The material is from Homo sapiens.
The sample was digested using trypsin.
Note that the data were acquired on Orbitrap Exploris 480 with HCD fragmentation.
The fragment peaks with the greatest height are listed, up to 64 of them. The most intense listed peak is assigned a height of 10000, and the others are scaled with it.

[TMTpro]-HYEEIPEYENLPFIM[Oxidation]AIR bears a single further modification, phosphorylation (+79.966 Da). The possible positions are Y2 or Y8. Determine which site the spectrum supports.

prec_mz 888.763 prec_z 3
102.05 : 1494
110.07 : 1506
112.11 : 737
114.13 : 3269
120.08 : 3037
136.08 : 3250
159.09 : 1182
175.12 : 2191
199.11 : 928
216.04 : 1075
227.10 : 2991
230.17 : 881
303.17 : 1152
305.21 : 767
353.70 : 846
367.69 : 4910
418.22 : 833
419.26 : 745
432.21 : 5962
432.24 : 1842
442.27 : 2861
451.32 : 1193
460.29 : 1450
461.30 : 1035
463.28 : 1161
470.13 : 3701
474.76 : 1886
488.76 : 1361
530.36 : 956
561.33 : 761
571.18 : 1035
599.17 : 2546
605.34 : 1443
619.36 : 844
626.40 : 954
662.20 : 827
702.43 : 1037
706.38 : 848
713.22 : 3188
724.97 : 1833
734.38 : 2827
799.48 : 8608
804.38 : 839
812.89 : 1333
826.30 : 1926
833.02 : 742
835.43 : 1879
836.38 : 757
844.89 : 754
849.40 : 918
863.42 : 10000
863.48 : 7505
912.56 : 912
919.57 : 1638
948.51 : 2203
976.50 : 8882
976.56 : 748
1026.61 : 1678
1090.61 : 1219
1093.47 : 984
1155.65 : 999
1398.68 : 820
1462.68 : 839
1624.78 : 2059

The modification resides on Y8; written in full, [TMTpro]-HYEEIPEY[Phospho]ENLPFIM[Oxidation]AIR. The modification must be on Y8, not on Y2, to fit b4²⁺ at 432.21, b4 at 863.42 and b5 at 976.50.

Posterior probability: 99%
Explained peaks:
m/z 863.42: b4
m/z 976.50: b5
m/z 799.48: y7-CH4SO
m/z 863.48: y7
m/z 432.21: b4²⁺
m/z 367.69: b3²⁺
m/z 470.13: internal PEY[Phospho]
m/z 136.08: imm(Y)
m/z 713.22: internal PEY[Phospho]EN
m/z 120.08: imm(F)
m/z 227.10: internal PE
m/z 442.27: b1
m/z 734.38: b3
m/z 599.17: internal PEY[Phospho]E
m/z 948.51: a5
m/z 175.12: y1
m/z 1624.78: y13-CH4SO
m/z 826.30: internal PEY[Phospho]ENL
m/z 835.43: a4
m/z 432.24: y7²⁺
m/z 1026.61: y9-CH4SO
m/z 110.07: imm(H)
m/z 102.05: imm(E)
m/z 605.34: b2
m/z 488.76: b5²⁺
m/z 812.89: y13-CH4SO²⁺
m/z 1090.61: y9
m/z 303.17: b2²⁺
m/z 216.04: imm(Y(ph))
m/z 702.43: y6-CH4SO
m/z 1155.65: y10-CH4SO
m/z 199.11: internal PE-CO
m/z 912.56: y8-CH4SO
m/z 706.38: a3
m/z 619.36: y5
m/z 1462.68: y11
m/z 1398.68: y11-CH4SO
m/z 305.21: cleaved tag
m/z 836.38: y13-NH3²⁺
m/z 844.89: y13²⁺
m/z 976.56: y8